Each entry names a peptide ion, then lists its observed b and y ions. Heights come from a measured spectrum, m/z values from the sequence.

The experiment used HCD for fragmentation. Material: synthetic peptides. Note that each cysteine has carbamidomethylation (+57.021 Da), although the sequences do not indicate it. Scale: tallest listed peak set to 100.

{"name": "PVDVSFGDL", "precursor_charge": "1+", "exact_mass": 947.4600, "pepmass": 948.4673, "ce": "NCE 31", "ms2": [[132.102, 1, "y1"], [197.128, 16, "b2"], [247.129, 2, "y2"], [304.150, 3, "y3"], [312.155, 100, "b3"], [411.224, 31, "b4"], [451.219, 6, "y4"], [498.256, 21, "b5"], [538.251, 5, "y5"], [637.319, 2, "y6"], [645.324, 3, "b6"], [702.346, 2, "b7"], [817.373, 10, "b8"]]}

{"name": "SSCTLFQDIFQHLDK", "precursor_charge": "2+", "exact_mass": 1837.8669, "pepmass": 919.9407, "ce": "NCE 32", "ms2": [[147.113, 12, "y1"], [175.071, 22, "b2"], [262.140, 24, "y2"], [335.102, 17, "b3"], [375.224, 24, "y3"], [436.150, 33, "b4"], [512.283, 70, "y4"], [549.234, 16, "b5"], [640.341, 21, "y5"], [645.828, 8, "y10(2+)"], [696.302, 4, "b6"], [752.893, 3, "y12(2+)"], [787.410, 52, "y6"], [832.909, 5, "y13(2+)"], [900.494, 36, "y7"], [939.388, 5, "b8"], [1015.521, 54, "y8"], [1143.579, 44, "y9"], [1290.648, 100, "y10"], [1403.732, 29, "y11"], [1464.658, 4, "b12"], [1504.779, 15, "y12"]]}

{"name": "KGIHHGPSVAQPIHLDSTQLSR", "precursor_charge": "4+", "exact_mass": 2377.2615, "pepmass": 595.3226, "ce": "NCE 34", "ms2": [[175.119, 54, "y1"], [186.124, 5, "b2"], [262.151, 13, "y2"], [287.166, 8, "b5(2+)"], [299.208, 6, "b3"], [315.677, 22, "b6(2+)"], [364.204, 6, "b7(2+)"], [371.537, 5, "b11(3+)"], [375.235, 11, "y3"], [407.720, 19, "b8(2+)"], [436.267, 40, "b4"], [457.254, 19, "b9(2+)"], [487.269, 8, "b14(3+)"], [492.772, 46, "b10(2+)"], [503.294, 11, "y4"], [528.775, 92, "y9(2+)"], [556.802, 75, "b11(2+)"], [563.306, 6, "b16(3+)"], [573.326, 25, "b5"], [583.648, 8, "y16(3+)"], [585.317, 11, "y10(2+)"], [604.341, 16, "y5"], [605.328, 16, "b12(2+)"], [630.347, 19, "b6"], [633.844, 70, "y11(2+)"], [648.341, 27, "y18(3+)"], [661.870, 16, "b13(2+)"], [691.373, 65, "y6"], [730.399, 10, "b14(2+)"], [733.392, 35, "y13(2+)"], [750.729, 25, "y21(3+)"], [782.926, 17, "y14(2+)"], [806.400, 100, "y7"], [826.442, 27, "y15(2+)"], [874.968, 22, "y16(2+)"], [903.479, 25, "y17(2+)"], [919.484, 92, "y8"], [972.008, 11, "y18(2+)"], [984.537, 17, "b10"], [1056.543, 60, "y9"], [1169.627, 6, "y10"], [1266.680, 37, "y11"]]}

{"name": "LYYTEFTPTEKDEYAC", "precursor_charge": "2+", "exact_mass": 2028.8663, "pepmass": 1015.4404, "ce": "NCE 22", "ms2": [[179.048, 46, "y1"], [250.086, 59, "y2"], [277.155, 17, "b2"], [413.149, 17, "y3"], [440.218, 11, "b3"], [541.266, 9, "b4"], [542.192, 2, "y4"], [657.218, 2, "y5"], [670.308, 15, "b5"], [785.313, 8, "y6"], [795.835, 2, "y13(2+)"], [809.370, 13, "b13(2+)"], [817.377, 17, "b6"], [877.367, 17, "y14(2+)"], [890.901, 12, "b14(2+)"], [914.356, 3, "y7"], [918.424, 28, "b7"], [926.420, 28, "b15(2+)"], [958.898, 2, "y15(2+)"], [1112.456, 100, "y9"], [1116.525, 2, "b9"], [1213.504, 40, "y10"], [1245.567, 3, "b10"], [1360.573, 26, "y11"], [1489.615, 10, "y12"], [1590.663, 9, "y13"], [1617.732, 10, "b13"], [1753.726, 3, "y14"], [1780.795, 16, "b14"], [1851.832, 10, "b15"]]}

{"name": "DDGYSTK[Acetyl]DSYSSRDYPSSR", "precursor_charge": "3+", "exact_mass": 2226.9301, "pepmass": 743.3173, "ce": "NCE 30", "ms2": [[175.119, 1, "y1"], [231.061, 10, "b2"], [288.083, 16, "b3"], [446.236, 3, "y4"], [451.146, 2, "b4"], [484.233, 1, "y8(2+)"], [527.749, 3, "y9(2+)"], [609.299, 15, "y5"], [652.797, 21, "y11(2+)"], [710.310, 23, "y12(2+)"], [795.363, 21, "y13(2+)"], [845.887, 35, "y14(2+)"], [889.403, 100, "y15(2+)"], [970.935, 8, "y16(2+)"], [999.445, 11, "y17(2+)"]]}

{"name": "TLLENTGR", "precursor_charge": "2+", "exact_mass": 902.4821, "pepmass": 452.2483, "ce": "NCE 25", "ms2": [[215.139, 37, "b2"], [232.140, 1, "y2"], [328.223, 4, "b3"], [333.188, 2, "y3"], [345.182, 10, "y6(2+)"], [401.725, 3, "y7(2+)"], [447.231, 15, "y4"], [576.274, 33, "y5"], [689.358, 100, "y6"], [802.442, 2, "y7"]]}

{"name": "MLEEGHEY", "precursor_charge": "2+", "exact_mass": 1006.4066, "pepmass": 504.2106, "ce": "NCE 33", "ms2": [[182.081, 33, "y1"], [245.132, 46, "b2"], [311.124, 5, "y2"], [374.174, 5, "b3"], [448.183, 44, "y3"], [505.204, 44, "y4"], [634.247, 47, "y5"], [763.289, 100, "y6"], [876.373, 68, "y7"]]}

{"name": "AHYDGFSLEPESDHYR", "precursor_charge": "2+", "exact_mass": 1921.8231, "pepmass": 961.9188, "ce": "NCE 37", "ms2": [[175.119, 17, "y1"], [209.103, 100, "b2"], [338.182, 6, "y2"], [372.167, 23, "b3"], [475.241, 59, "y3"], [487.194, 6, "b4"], [544.215, 5, "b5"], [590.268, 3, "y4"], [677.300, 11, "y5"], [691.283, 5, "b6"], [778.315, 2, "b7"], [806.343, 2, "y6"], [903.396, 40, "y7"], [926.400, 2, "y15(2+)"], [1032.438, 8, "y8"], [1145.522, 6, "y9"], [1232.554, 13, "y10"], [1379.623, 3, "y11"], [1436.644, 11, "y12"], [1551.671, 8, "y13"], [1714.734, 7, "y14"]]}

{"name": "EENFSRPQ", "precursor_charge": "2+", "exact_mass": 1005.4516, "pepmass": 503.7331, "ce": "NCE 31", "ms2": [[244.129, 41, "y2"], [259.092, 10, "b2"], [373.135, 5, "b3"], [400.230, 26, "y3"], [487.262, 100, "y4"], [634.331, 47, "y5"], [748.374, 62, "y6"], [860.390, 4, "b7"], [877.416, 5, "y7"]]}

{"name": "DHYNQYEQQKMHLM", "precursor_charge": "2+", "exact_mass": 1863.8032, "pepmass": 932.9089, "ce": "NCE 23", "ms2": [[253.093, 22, "b2"], [400.201, 22, "y3"], [416.156, 18, "b3"], [530.199, 8, "b4"], [531.242, 9, "y4"], [658.258, 10, "b5"], [659.337, 6, "y5"], [725.334, 2, "y11(2+)"], [733.312, 2, "b11(2+)"], [787.395, 5, "y6"], [801.841, 54, "b12(2+)"], [806.866, 25, "y12(2+)"], [821.321, 8, "b6"], [858.383, 100, "b13(2+)"], [875.395, 65, "y13(2+)"], [950.364, 11, "b7"], [1044.496, 7, "y8"], [1078.422, 5, "b8"], [1206.481, 5, "b9"], [1207.560, 9, "y9"], [1334.576, 3, "b10"], [1335.618, 3, "y10"], [1449.661, 3, "y11"], [1465.616, 1, "b11"]]}

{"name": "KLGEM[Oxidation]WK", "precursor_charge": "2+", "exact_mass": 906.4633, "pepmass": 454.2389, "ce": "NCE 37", "ms2": [[147.113, 48, "y1"], [242.186, 10, "b2"], [333.192, 100, "y2"], [428.250, 6, "b4"], [480.228, 39, "y3"], [575.286, 6, "b5"], [609.270, 6, "y4"], [666.292, 94, "y5"], [761.365, 6, "b6"], [779.376, 55, "y6"]]}

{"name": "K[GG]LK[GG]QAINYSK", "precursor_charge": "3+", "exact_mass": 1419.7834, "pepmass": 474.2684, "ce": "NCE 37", "ms2": [[147.113, 30, "y1"], [199.108, 3, "y3(2+)"], [234.145, 85, "y2"], [299.687, 3, "b3(2+)"], [356.229, 28, "b2"], [397.208, 61, "y3"], [511.251, 100, "y4"], [533.288, 3, "y8(2+)"], [598.367, 21, "b3"], [624.335, 49, "y5"], [695.372, 61, "y6"], [726.426, 3, "b4"], [797.463, 8, "b5"], [823.431, 15, "y7"], [910.547, 4, "b6"], [1065.569, 2, "y8"]]}

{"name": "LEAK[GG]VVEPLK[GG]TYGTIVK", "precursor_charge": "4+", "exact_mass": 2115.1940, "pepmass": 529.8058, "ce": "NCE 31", "ms2": [[147.113, 14, "y1"], [243.134, 26, "b2"], [246.181, 11, "y2"], [278.658, 3, "b4(2+)"], [328.192, 5, "b5(2+)"], [359.265, 4, "y3"], [377.727, 2, "b6(2+)"], [411.912, 2, "y10(3+)"], [442.248, 3, "b7(2+)"], [460.313, 3, "y4"], [512.295, 12, "y8(2+)"], [517.334, 25, "y5"], [556.309, 9, "b4"], [568.837, 8, "y9(2+)"], [617.364, 100, "y10(2+)"], [624.347, 2, "b15(3+)"], [655.377, 20, "b5"], [680.398, 20, "y6"], [681.885, 5, "y11(2+)"], [731.419, 2, "y12(2+)"], [754.446, 11, "b6"], [781.445, 32, "y7"], [883.488, 6, "b7"], [1023.583, 10, "y8"], [1136.667, 3, "y9"], [1233.720, 2, "y10"]]}

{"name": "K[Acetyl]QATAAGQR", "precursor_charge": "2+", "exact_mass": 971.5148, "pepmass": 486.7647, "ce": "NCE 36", "ms2": [[175.119, 21, "y1"], [299.171, 24, "b2"], [370.208, 5, "b3"], [431.236, 20, "y4"], [502.273, 15, "y5"], [603.321, 31, "y6"], [674.358, 100, "y7"], [802.417, 20, "y8"]]}